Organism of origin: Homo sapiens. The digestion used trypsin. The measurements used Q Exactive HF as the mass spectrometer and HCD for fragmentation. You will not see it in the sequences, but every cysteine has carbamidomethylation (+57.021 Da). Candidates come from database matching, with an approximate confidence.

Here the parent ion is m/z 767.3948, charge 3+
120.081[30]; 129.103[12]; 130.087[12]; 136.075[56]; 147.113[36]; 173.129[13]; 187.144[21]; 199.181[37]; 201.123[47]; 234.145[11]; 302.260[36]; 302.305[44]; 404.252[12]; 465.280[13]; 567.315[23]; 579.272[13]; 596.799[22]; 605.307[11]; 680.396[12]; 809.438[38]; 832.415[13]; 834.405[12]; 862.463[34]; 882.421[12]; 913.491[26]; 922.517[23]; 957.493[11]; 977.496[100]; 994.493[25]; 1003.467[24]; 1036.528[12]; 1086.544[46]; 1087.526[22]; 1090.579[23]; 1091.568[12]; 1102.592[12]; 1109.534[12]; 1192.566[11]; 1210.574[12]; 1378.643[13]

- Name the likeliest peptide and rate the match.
  DITGLREATEYEIELYGISK
Probability: 99%

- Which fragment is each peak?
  {"y1+": 147.113, "y2+": 234.145, "y4+": 404.252, "y5+": 567.315, "y6+": 680.396, "y7+": 809.438, "y8+": 922.517, "y18++": 1036.528, "b9+": 957.493, "b10+": 1086.544, "b12+": 1378.643, "y1-H2O+": 129.103, "y1-NH3+": 130.087, "y17-NH3++": 977.496, "a2+": 201.123, "Y immonium": 136.075}

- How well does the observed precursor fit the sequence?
  The calculated value is m/z 767.3934, and the resulting error is +1.8 ppm.

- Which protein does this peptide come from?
  Tenascin (TNC, P24821), residues 1676 to 1695.